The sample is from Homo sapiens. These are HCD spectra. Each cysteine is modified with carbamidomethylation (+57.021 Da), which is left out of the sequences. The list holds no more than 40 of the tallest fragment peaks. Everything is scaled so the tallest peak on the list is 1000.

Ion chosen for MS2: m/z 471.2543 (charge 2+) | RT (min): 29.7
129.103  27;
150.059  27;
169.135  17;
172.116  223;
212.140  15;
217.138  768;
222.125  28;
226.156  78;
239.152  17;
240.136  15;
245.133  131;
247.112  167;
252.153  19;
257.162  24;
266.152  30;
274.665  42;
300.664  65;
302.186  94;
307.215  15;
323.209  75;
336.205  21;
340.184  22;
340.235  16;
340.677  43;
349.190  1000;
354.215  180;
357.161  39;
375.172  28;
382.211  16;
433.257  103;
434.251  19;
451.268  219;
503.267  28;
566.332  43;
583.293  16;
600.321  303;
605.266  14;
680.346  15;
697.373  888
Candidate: MLPPKQPM, firm
PTMs: none | Intensity explained: 84% | Bonds covered: 6 of 7 | From protein: TOX high mobility group box family member 2 (TOX2, Q96NM4) | Protein positions: 321-328 | Taxon: Homo sapiens | Stretches of unproven order: M1-L2
Peak labels: 150.059: y1, 247.112: y2, 375.172: y3, 503.267: y4, 600.321: y5, 300.664: y5++, 697.373: y6, 349.190: y6++, 245.133: b2, 357.161: y3-H2O, 583.293: y5-NH3, 680.346: y6-NH3, 340.677: y6-NH3++, 217.138: a2, 226.156: PK internal, 257.162: KQ internal, 323.209: PPK internal, 354.215: PKQ internal, 451.268: PPKQ internal